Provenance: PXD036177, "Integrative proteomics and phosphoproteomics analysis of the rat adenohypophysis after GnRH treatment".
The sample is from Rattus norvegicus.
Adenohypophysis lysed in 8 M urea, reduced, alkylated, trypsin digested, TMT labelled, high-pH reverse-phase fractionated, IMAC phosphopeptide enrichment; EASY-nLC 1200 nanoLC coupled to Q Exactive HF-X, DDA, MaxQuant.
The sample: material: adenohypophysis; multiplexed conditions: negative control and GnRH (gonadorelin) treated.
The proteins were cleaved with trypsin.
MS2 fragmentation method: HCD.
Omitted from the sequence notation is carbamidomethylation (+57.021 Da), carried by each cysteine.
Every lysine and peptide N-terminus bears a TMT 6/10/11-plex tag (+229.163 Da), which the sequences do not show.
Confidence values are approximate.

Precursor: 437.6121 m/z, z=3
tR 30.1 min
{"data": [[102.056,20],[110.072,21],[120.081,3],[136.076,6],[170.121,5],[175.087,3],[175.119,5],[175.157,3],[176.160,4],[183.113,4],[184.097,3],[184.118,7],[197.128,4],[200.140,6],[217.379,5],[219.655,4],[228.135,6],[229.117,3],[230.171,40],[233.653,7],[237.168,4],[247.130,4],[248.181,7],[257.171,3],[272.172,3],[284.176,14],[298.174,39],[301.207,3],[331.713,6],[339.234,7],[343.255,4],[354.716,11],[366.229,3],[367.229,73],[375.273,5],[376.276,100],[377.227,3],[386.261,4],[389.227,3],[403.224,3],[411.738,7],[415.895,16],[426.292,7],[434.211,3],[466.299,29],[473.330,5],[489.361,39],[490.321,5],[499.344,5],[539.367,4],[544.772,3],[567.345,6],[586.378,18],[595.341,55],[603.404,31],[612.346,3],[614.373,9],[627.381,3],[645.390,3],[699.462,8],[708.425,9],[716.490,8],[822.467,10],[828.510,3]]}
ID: HVELNLK (firm)
Formula: C54[13C]8H105N13[15N]2O15; Calculated mass: 1309.8124 Da; Precursor mass error: +1.6 ppm; Intensity explained: 76%; Bond coverage: 6 of 6; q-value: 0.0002
Fragment assignments:
| m/z | ion |
|---|---|
| 102.056 | Imm-E |
| 110.072 | Imm-H |
| 184.118 | b1++ |
| 200.140 | LN-CO internal |
| 228.135 | LN internal |
| 229.117 | VE internal |
| 230.171 | cleaved tag |
| 233.653 | b2++ |
| 298.174 | b3++ |
| 339.234 | a1+ |
| 354.716 | b4++ |
| 367.229 | b1+ |
| 376.276 | y1+ |
| 403.224 | b5-NH3++ |
| 411.738 | b5++ |
| 466.299 | b2+ |
| 489.361 | y2+ |
| 567.345 | a3+ |
| 586.378 | y3-NH3+ |
| 595.341 | b3+ |
| 603.404 | y3+ |
| 699.462 | y4-NH3+ |
| 708.425 | b4+ |
| 716.490 | y4+ |
| 822.467 | b5+ |
| 828.510 | y5-NH3+ |